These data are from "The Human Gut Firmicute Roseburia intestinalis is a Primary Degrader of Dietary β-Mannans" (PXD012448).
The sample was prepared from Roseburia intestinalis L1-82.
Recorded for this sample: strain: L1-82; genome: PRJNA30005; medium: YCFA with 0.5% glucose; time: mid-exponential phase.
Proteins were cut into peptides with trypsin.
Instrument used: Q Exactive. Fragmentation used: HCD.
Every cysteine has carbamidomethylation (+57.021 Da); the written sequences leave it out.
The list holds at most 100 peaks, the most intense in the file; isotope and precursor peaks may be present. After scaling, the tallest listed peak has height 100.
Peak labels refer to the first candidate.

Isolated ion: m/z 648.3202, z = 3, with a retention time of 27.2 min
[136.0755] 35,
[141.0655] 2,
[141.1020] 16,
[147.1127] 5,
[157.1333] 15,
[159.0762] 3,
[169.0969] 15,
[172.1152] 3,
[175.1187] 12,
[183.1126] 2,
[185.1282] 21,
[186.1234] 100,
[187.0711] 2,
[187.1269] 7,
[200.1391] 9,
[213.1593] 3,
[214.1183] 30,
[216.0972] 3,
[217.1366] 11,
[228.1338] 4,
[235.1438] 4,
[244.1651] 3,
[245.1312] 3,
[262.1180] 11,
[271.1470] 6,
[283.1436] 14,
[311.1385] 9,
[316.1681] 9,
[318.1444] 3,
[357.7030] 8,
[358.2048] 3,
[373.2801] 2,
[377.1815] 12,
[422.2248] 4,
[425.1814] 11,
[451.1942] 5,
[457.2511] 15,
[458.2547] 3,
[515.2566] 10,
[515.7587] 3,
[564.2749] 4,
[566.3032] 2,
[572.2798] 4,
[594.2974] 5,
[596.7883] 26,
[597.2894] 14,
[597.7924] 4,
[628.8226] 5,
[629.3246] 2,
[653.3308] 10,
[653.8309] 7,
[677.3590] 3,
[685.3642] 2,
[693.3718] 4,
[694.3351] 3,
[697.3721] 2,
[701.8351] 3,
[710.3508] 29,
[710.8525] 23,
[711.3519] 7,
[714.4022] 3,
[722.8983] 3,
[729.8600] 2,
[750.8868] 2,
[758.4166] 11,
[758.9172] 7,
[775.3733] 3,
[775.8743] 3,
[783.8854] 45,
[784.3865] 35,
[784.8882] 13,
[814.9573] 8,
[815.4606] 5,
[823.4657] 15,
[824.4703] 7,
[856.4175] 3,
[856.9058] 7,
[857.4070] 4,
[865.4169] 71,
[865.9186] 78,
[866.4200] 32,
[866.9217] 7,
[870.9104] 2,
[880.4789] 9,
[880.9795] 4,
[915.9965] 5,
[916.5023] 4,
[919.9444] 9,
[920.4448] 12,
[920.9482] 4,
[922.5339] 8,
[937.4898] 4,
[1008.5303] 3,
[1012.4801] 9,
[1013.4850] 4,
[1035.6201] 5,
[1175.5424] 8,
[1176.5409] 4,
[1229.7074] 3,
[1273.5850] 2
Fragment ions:
  136.0755 imm(Y)
  141.1020 int PA-CO
  159.0762 int GE-CO
  169.0969 int PA
  175.1187 y1
  186.1234 a2
  187.0711 int GE
  187.1269 a2 M+1
  200.1391 int NI-CO
  214.1183 b2
  228.1338 int NI
  262.1180 int FN
  283.1436 int YF-CO
  311.1385 int YF
  357.7030 y6++
  358.2048 y6++ M+1
  377.1815 b3
  422.2248 y7++
  425.1814 int YFN
  457.2511 y4
  458.2547 y4 M+1
  515.2566 y9++
  515.7587 y9++ M+1
  596.7883 y10++
  597.2894 y10++ M+1
  597.7924 y10++ M+2
  653.3308 y11++
  653.8309 y11++ M+1
  697.3721 y6-NH3
  701.8351 y12-NH3++
  710.3508 y12++
  710.8525 y12++ M+1
  711.3519 y12++ M+2
  714.4022 y6
  775.3733 y13-NH3++
  775.8743 y13-NH3++ M+1
  783.8854 y13++
  784.3865 y13++ M+1
  784.8882 y13++ M+2
  856.4175 y14-H2O++
  856.9058 y14-NH3++
  857.4070 y14-NH3++ M+1
  865.4169 y14++
  865.9186 y14++ M+1
  866.4200 y14++ M+2
  866.9217 y14++ M+3
  1012.4801 y9-NH3
  1013.4850 y9-NH3 M+1
  1175.5424 y10-NH3
  1176.5409 y10-NH3 M+1
Interpretation: NVYFNIYGEETRPANR
Match confidence: confident, 99%
Theoretical neutral mass: 1941.9333 Da | From protein: G5 domain protein (vanW_1, C7G8J6) | Taxon: Roseburia intestinalis | Order taken from the database: N1-V2, G8-E9, T11-R12, P13-N15
Another precursor seems to contribute: IAMIASQGHIVPTHDLIK (3+, m/z 648.70): y1 147.1127, b2 185.1282, b3 316.1681, y3 373.2801, y7 823.4657, y8 922.5339, y9 1035.6201